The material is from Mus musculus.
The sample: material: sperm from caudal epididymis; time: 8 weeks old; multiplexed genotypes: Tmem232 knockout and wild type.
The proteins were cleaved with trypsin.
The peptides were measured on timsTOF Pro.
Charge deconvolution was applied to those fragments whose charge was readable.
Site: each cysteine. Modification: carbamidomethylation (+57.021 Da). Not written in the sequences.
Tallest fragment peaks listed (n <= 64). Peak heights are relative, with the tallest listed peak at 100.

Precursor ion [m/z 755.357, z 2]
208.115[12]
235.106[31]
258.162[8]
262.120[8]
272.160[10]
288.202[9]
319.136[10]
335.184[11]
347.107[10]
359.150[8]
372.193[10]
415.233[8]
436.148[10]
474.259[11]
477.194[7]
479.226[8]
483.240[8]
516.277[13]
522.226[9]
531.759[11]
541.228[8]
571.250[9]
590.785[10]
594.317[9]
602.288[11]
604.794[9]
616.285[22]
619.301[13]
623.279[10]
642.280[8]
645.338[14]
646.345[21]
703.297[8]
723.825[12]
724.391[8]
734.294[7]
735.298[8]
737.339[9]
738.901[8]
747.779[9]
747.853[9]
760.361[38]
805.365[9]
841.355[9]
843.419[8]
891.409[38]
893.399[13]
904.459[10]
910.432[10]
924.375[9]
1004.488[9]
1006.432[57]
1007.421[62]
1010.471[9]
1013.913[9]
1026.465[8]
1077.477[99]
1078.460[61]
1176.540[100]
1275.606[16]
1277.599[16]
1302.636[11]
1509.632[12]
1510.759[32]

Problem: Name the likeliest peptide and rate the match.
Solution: AYVVADMDEMLPR [very high]

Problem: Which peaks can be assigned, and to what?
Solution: y5 = 645.338, y6 = 760.361, y7 = 891.409, y8 = 1006.432, y9 = 1077.477, y10 = 1176.540, y11 = 1275.606, b2 = 235.106, b6 = 619.301, b4-H2O = 415.233

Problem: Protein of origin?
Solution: Carboxypeptidase Q (Cpq, Q9WVJ3), residues 457 to 469.

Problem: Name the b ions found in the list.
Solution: b2 and b6.